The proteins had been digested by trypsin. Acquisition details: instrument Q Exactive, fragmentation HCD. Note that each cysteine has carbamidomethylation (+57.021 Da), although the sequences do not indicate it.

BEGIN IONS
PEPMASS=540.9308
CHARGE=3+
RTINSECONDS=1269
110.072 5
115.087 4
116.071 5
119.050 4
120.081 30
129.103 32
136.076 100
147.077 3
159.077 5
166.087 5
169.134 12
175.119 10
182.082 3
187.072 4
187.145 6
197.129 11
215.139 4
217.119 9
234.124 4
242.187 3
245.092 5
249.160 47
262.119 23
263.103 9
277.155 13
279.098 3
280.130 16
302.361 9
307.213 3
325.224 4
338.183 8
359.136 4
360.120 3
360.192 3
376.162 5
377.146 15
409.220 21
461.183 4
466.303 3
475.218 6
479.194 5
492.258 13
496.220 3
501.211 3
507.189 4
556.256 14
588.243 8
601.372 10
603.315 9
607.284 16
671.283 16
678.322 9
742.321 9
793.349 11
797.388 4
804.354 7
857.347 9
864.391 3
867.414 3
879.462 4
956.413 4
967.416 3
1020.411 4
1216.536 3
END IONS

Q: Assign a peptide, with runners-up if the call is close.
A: YLKPVYDADM(+15.99)AYR, 99%

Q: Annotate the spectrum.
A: 136.076 (immonium Y), 159.077 (DA-CO internal), 169.134 (PV-CO internal), 175.119 (y1), 187.072 (DA internal), 197.129 (PV internal), 242.187 (LK internal), 249.160 (a2), 277.155 (b2), 279.098 (YD internal), 325.224 (KPV internal), 338.183 (y2), 360.192 (PVY internal), 409.220 (y3), 475.218 (PVYD internal), 492.258 (y4-CH4SO), 556.256 (y4), 601.372 (b5), 607.284 (y5-CH4SO), 671.283 (y5), 678.322 (y6-CH4SO), 742.321 (y6), 793.349 (y7-CH4SO), 857.347 (y7), 879.462 (b7), 956.413 (y8-CH4SO), 1020.411 (y8), 1216.536 (y10)